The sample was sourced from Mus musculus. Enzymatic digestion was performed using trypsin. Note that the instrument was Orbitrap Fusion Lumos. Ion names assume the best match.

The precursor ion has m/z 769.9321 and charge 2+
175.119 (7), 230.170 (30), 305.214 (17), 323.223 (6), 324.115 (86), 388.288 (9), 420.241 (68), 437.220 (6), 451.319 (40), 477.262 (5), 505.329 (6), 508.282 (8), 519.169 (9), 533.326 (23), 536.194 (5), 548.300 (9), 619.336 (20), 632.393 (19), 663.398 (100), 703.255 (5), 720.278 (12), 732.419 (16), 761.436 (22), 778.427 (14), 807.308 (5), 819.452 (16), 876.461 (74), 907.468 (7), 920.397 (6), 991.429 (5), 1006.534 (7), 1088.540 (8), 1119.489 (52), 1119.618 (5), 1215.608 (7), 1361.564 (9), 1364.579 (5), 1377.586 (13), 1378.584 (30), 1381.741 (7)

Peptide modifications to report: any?
Yes. Modification(s): a TMTpro tag on the N-terminus and a TMTpro tag on K8.

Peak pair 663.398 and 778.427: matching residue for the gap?
With a residue mass of 115.027, aspartate (D) matches the gap of 115.029.

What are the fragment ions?
m/z 451.319: y1
m/z 663.398: y3
m/z 778.427: y4
m/z 907.468: y5
m/z 1006.534: y6
m/z 1119.618: y7
m/z 420.241: b1
m/z 533.326: b2
m/z 632.393: b3
m/z 761.436: b4
m/z 876.461: b5
m/z 1088.540: b7
m/z 505.329: a2
m/z 305.214: whole tag

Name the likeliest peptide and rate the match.
[TMTpro]-DIVEDPDK[TMTpro]
Match confidence: 0.99
Close rivals: none found